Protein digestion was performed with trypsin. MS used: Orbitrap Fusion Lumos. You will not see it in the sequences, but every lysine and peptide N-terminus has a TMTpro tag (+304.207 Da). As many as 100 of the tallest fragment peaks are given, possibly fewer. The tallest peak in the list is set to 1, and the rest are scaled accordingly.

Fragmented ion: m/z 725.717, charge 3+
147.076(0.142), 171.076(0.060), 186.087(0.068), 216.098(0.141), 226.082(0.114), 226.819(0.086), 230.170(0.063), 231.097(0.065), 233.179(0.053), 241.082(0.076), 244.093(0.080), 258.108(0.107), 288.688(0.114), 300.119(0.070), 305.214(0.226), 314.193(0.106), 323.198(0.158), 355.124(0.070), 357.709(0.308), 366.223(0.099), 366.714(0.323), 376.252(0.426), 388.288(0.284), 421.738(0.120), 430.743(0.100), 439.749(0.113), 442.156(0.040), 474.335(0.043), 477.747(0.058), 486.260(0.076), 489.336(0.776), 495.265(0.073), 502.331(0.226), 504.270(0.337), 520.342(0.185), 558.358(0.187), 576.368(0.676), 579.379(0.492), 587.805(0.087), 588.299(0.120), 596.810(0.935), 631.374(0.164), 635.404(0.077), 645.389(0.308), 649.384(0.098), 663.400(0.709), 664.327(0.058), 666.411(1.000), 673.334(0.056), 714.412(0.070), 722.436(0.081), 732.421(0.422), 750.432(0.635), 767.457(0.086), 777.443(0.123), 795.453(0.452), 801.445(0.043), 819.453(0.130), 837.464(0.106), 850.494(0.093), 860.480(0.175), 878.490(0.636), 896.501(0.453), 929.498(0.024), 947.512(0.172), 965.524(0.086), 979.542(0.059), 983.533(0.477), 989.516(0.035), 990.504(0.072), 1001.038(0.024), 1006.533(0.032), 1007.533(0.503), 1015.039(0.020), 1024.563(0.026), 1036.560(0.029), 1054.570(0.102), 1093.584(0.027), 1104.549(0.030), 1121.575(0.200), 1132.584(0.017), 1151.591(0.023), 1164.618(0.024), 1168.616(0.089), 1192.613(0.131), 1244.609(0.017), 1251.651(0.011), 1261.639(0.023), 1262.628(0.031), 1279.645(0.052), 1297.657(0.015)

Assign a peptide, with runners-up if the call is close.
  AISSSQENASTESKQ	99%

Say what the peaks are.
y3+ 666.411
b2+ 489.336
b4+ 663.400
b3+ 576.368
b6+ 878.490
b5+ 750.432
b7+ 1007.533
y2+ 579.379
y6+ 983.533
y5+ 896.501
y4+ 795.453
b1+ 376.252
b5-H2O+ 732.421
b4-H2O+ 645.389
internal SK-H2O 502.331
whole tag 305.214
b8+ 1121.575
b3-H2O+ 558.358
internal SK 520.342
b6-H2O+ 860.480
y1+ 147.076
internal SQ 216.098
b9+ 1192.613
y4-H2O+ 777.443
internal EN-H2O 226.082
y5-H2O++ 439.749
internal QE 258.108
y7+ 1054.570
y3-NH3+ 649.384
a6+ 850.494
y8+ 1168.616
y6-H2O+ 965.524
a5+ 722.436
internal EN 244.093
a4+ 635.404
b7-NH3+ 990.504
internal NA 186.087
internal TE 231.097
a7+ 979.542
b10+ 1279.645
b7-H2O+ 989.516
b14-NH3++ 1006.533
b10-NH3+ 1262.628
b8-NH3+ 1104.549
y7-H2O+ 1036.560
a8+ 1093.584
a9+ 1164.618
y8-NH3+ 1151.591
b10-H2O+ 1261.639
b14++ 1015.039
y9+ 1297.657
a10+ 1251.651

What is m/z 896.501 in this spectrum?
m/z 896.501 is labelled y5+, which refers to the last 5 residues (TESKQ), charge 1+.

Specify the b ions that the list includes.
b1, b2, b3, b4, b5, b6, b7, b8, b9, b10 and b14.

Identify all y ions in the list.
y1, y2, y3, y4, y5, y6, y7, y8 and y9.

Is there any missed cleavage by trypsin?
The peptide has 1, after K14.